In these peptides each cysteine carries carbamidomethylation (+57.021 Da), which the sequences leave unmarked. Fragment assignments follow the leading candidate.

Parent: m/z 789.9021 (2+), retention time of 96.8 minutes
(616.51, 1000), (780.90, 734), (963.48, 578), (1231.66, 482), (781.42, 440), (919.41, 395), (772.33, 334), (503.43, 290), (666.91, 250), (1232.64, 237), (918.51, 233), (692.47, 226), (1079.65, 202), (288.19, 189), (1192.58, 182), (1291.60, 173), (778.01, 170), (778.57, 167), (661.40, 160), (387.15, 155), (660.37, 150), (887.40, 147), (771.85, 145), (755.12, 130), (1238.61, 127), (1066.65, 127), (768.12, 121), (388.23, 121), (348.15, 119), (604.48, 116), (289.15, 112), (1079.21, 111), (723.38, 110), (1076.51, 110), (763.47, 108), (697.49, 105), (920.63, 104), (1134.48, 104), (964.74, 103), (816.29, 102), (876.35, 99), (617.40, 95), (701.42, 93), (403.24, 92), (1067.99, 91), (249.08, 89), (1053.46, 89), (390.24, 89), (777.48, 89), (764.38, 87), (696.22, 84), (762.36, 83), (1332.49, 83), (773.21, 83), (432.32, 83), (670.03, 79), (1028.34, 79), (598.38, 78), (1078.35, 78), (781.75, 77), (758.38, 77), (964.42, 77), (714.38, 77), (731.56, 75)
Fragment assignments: 432.32 is y4; 692.47 is y6; 763.47 is y7; 876.35 is y8; 503.43 is y9++; 1134.48 is y10; 1231.66 is y11; 616.51 is y11++; 1332.49 is y12; 666.91 is y12++; 348.15 is b3; 816.29 is b7; 887.40 is b8; 731.56 is y13-H2O++; 780.90 is prec-H2O++; 1232.64 is y11 iso1
Best candidate: VFTPEEIAPYIGDK
ID confidence: 99%
Mods: none | Monoisotopic mass: 1577.7977 Da | Error: -5.1 ppm | Explained intensity: 38% | Bond coverage: 8 of 13 | Protein's organism: Prymnesium parvum | Residues the ladder does not order: V1-F2, P9-Y10, I11-K14

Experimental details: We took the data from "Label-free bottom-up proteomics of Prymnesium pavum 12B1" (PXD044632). The sample originates from Prymnesium parvum. Enzyme used for proteolysis: trypsin. These are CID spectra acquired on Orbitrap Fusion. Fragment masses are of low resolution, good to about 0.5 m/z.